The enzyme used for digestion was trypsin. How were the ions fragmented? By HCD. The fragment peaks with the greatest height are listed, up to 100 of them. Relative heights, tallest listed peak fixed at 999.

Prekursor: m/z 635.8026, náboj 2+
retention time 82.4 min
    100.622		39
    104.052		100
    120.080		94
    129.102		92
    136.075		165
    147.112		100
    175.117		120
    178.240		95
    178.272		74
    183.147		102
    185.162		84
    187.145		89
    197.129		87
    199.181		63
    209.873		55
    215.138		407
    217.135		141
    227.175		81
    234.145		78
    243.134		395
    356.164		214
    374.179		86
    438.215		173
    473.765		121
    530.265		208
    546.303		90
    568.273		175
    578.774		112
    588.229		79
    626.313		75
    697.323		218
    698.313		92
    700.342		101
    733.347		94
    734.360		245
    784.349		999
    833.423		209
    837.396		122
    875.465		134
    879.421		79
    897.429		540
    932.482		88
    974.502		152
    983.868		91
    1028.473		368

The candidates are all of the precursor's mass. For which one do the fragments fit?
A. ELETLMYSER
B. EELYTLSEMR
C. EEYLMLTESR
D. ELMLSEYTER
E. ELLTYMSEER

ELMLSEYTER, choice D.

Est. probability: 0.99
Peak assignments:
* 104.052 = immonium M
* 136.075 = immonium Y
* 175.117 = y1
* 215.138 = a2
* 243.134 = b2
* 356.164 = b3-H2O
* 374.179 = b3
* 568.273 = y4
* 697.323 = y5
* 784.349 = y6
* 879.421 = y7-H2O
* 897.429 = y7
* 1028.473 = y8